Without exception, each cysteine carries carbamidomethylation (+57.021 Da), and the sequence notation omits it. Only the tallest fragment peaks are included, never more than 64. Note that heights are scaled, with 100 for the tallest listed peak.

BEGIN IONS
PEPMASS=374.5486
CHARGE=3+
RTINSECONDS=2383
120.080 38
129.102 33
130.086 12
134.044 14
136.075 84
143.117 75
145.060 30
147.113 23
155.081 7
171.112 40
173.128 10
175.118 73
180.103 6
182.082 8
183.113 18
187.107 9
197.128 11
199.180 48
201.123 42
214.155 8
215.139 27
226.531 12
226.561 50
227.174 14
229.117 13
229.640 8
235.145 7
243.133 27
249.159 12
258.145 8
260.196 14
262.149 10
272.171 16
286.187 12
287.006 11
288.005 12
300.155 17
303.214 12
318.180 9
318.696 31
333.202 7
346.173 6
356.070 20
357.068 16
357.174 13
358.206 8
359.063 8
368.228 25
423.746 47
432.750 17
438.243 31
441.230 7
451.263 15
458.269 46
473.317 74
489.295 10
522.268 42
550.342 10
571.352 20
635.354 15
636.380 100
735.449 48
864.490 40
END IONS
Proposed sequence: SGLEVYGIKR
How sure: confident, 99%
Not ruled out: -
Elemental formula: C50H84N14O15 | Calculated monoisotopic mass: 1120.6241 Da | Mass error: -0.1 ppm | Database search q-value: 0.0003 | Order taken from the database: S1-G2, G7-I8
Peaks accounted for:
136.075: imm(Y)
145.060: b2
175.118: y1
258.145: b3
286.187: y2-NH3
300.155: internal-GLE
303.214: y2
318.696: y5 2+
368.228: y6 2+
423.746: y7-H2O 2+
432.750: y7 2+
473.317: y4
489.295: y8 2+
636.380: y5
735.449: y6
864.490: y7

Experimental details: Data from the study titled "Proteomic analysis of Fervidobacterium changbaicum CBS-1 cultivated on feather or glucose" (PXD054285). Sampled organism(s): Fervidobacterium changbaicum. Conditions of this sample: strain: CBS-1; genome: CP026721. Digestion was done with trypsin. Instrument of acquisition: Orbitrap Exploris 480.